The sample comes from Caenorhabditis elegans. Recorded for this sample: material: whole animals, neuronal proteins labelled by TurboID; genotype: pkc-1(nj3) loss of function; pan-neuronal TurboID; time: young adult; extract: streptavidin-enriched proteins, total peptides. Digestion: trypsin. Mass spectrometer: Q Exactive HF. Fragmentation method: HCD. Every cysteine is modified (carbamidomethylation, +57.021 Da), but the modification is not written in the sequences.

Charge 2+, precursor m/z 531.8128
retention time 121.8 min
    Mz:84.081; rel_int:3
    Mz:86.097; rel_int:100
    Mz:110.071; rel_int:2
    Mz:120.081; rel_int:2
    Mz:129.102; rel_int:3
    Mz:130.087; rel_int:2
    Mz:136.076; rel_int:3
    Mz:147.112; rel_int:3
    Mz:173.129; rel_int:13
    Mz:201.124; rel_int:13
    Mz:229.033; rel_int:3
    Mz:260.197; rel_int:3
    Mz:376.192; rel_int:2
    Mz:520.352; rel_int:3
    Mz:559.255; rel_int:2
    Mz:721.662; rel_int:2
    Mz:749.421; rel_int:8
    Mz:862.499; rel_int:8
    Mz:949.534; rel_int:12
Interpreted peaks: imm K-NH3 84.081, imm L/I 86.097, imm F 120.081, y(1)-H2O+ 129.102, y(1)-NH3+ 130.087, y(1)+ 147.112, a(2)+ 173.129, b(2)+ 201.124, y(2)+ 260.197, y(4)+ 520.352, y(6)+ 749.421, y(7)+ 862.499, y(8)+ 949.534
Top hit: ISINDFIIK
Estimated probability: 0.99
Runners-up: -
Chemical formula: C50H83N11O14
Monoisotopic mass: 1061.6121 Da
Intensity explained: 92%
Cleavages seen: 6 of 8
From protein: Dihydrolipoyllysine-residue acetyltransferase component of pyruvate dehydrogenase complex, mitochondrial (dlat-1, Q19749)
Protein positions: 334-342
Protein's organism: Caenorhabditis elegans